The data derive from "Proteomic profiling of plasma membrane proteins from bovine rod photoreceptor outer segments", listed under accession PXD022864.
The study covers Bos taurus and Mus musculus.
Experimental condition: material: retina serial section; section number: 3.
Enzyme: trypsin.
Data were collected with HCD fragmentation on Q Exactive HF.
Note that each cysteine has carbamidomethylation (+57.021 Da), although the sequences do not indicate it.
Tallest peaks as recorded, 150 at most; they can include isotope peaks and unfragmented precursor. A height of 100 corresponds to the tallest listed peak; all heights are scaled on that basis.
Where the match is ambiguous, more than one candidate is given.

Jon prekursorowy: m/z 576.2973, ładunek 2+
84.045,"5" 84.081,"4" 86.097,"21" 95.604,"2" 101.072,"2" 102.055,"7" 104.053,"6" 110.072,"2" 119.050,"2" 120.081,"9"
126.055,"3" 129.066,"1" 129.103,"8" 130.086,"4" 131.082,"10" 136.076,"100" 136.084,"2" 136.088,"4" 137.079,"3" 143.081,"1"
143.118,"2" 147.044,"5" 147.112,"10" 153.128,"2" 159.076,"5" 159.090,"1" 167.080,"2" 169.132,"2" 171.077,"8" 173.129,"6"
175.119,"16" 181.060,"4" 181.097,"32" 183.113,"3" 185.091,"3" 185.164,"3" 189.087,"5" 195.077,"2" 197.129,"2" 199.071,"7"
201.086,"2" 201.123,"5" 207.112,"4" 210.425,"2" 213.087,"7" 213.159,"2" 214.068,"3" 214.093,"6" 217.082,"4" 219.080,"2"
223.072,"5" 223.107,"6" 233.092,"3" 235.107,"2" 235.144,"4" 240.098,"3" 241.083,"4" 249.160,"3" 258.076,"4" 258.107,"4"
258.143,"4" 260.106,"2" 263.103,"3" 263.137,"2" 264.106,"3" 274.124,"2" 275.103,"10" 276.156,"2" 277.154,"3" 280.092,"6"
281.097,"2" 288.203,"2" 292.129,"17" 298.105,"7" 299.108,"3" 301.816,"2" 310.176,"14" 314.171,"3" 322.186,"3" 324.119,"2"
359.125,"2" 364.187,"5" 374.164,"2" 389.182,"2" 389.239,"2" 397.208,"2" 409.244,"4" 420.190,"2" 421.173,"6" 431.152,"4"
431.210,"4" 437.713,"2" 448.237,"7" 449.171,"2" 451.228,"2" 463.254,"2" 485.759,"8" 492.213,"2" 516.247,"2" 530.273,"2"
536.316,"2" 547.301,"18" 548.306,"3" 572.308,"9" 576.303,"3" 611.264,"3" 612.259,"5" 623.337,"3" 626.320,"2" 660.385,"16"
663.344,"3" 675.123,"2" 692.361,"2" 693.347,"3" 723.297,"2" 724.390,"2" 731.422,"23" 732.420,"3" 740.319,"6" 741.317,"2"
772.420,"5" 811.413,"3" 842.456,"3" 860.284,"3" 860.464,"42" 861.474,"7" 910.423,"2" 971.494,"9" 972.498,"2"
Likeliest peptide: YQEAIVCLR 0.99
Calculated monoisotopic mass: 1150.5805 Da
Mass error: -0.4 ppm
Bond coverage: 7 of 8
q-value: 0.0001
Precursor neutral mass: 1150.580 Da
Stretches of unproven order: Y1-Q2
Annotated peaks:
Imm-E-H2O: 84.045
Imm-L/I: 86.097
Imm-Q: 101.072
Imm-E: 102.055
Imm-Y: 136.076
Imm-Y M+1: 137.079
y(1): 175.119
IV-CO internal: 185.164
EA internal: 201.086
IV internal: 213.159
QE-H2O internal: 240.098
QE internal: 258.107
VC internal: 260.106
CL internal: 274.124
b(2)-NH3: 275.103
y(2): 288.203
b(2): 292.129
EAI internal: 314.171
y(5)-NH3(2+): 322.186
b(3): 421.173
y(3)-NH3: 431.210
y(3): 448.237
y(8)-H2O(2+): 485.759
b(4): 492.213
y(4)-NH3: 530.273
y(4): 547.301
y(4) M+1: 548.306
y(5): 660.385
y(6): 731.422
y(6) M+1: 732.420
y(7)-H2O: 842.456
y(7): 860.464
y(7) M+1: 861.474
y(8)-NH3: 971.494
y(8)-NH3 M+1: 972.498